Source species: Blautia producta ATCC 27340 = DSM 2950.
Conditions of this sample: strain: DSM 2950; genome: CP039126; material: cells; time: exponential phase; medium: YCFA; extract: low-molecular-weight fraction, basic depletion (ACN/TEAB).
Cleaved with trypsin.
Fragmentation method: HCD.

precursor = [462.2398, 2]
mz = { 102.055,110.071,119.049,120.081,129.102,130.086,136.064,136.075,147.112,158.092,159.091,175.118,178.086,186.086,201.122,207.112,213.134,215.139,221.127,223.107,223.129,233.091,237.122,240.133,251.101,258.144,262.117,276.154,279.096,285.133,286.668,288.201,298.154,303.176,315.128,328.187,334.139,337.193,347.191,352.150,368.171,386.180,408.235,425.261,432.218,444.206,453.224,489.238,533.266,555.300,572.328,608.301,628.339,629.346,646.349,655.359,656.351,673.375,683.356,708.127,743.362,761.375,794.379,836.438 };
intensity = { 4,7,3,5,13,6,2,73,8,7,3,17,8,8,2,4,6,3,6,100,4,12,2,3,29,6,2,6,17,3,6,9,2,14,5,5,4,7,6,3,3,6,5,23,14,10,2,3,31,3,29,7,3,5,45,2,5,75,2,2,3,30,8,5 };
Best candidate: SYTFHLR
Match confidence: 0.99
Runners-up: nothing close
Modifications: none | Elemental formula: C43H62N12O11 | Calculated mass: 922.4661 Da | Backbone bonds with an ion: 6 of 6 | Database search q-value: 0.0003 | Protein: ABC transporter substrate-binding protein (GXM18_05365, A0ABX6J4D7) | Position in protein: 102-108 | Protein's organism: Blautia producta | Measured neutral mass: 922.465 Da
What each peak is: H immonium (110.07); F immonium (120.08); Y immonium (136.08); y1-NH3 (158.09); y1 (175.12); a2 (223.11); b2-H2O (233.09); b2 (251.10); int(FH) (285.13); y4^2 (286.67); y2 (288.20); y5-H2O^2 (328.19); b3-H2O (334.14); y5^2 (337.19); b3 (352.15); int(TFH-H2O) (368.17); int(TFH) (386.18); y3-NH3 (408.24); y3 (425.26); y4-NH3 (555.30); y4 (572.33); y5-H2O (655.36); y5-NH3 (656.35); y5 (673.38); y6 (836.44)